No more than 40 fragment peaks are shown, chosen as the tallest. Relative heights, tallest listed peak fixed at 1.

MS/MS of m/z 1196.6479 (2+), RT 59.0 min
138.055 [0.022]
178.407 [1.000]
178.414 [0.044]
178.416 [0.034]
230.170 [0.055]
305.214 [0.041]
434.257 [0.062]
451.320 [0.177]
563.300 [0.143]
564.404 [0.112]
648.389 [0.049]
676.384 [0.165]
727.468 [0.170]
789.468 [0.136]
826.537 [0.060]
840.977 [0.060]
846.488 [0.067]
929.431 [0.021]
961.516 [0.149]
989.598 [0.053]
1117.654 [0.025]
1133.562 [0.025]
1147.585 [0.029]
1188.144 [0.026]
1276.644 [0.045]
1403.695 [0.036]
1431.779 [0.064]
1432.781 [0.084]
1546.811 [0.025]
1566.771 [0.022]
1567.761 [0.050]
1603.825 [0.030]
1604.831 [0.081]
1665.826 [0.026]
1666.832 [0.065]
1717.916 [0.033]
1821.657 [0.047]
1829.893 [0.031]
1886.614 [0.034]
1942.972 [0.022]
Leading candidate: [+304.2071]-EEIIGN[+0.9840]GEQQYVYLK[+304.2071] - 0.99
Modified residues: a TMTpro tag on the N-terminus, deamidation on N6 and a TMTpro tag on K15
Elemental formula: C96[13C]14H172N20[15N]4O34
Error: -0.3 ppm
Intensity explained: 51%
Cleavages seen: 13 of 14
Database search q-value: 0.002
Taxon: Homo sapiens
Observed mass: 2391.281 Da
Order not shown by the fragments: G7-E8
Fragment assignments:
- intact tag, 305.214
- b1, 434.257
- y1, 451.320
- b2, 563.300
- y2, 564.404
- a3, 648.389
- b3, 676.384
- y3, 727.468
- b4, 789.468
- y4, 826.537
- b5, 846.488
- b6, 961.516
- y5, 989.598
- y6, 1117.654
- b8, 1147.585
- parent-NH3++, 1188.144
- b10, 1403.695
- y9, 1431.779
- y9 13C, 1432.781
- y10, 1546.811
- b11, 1566.771
- y11, 1603.825
- b12, 1665.826

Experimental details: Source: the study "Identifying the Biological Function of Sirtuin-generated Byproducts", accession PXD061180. Taxon: Homo sapiens. Recorded for this sample: strain: HCT116; material: cell lysate; extract: soluble fraction after 48-58 °C heat gradient; multiplexed treatments: water control, O-acetyl-ADP-ribose, ADP-ribose, nicotinamide, NAD, AMP (1 mM each). Proteolysis was carried out with trypsin. How were the spectra acquired? On Orbitrap Fusion Lumos, using HCD.